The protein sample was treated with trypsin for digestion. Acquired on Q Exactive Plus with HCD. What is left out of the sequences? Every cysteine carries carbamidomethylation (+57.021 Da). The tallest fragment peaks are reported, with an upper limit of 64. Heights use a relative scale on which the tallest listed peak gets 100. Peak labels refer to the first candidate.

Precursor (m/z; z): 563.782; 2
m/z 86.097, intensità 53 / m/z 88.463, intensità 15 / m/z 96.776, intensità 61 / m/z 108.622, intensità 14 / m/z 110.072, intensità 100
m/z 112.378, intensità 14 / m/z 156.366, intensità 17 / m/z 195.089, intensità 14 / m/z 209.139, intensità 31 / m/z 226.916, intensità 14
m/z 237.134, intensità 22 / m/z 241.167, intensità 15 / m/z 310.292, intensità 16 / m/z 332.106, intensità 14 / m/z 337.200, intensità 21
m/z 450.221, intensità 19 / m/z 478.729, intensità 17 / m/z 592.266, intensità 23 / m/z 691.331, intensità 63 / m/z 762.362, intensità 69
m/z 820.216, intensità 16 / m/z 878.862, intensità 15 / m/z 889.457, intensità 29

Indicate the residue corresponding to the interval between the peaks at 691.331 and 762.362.
Observed difference: 71.031. Matching residue: alanine (A). Residue mass: 71.037.

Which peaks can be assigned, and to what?
y4 at 592.266, y5 +V at 691.331, y6 +A at 762.362, y7(2+) +H at 450.221, y8(2+) +G at 478.729, internal-GH at 195.089, imm L/I at 86.097, imm H at 110.072

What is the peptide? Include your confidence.
GLGHAVWCAR - 99%

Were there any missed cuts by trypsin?
There are none.

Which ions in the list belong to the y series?
y4, y5, y6, y7 and y8.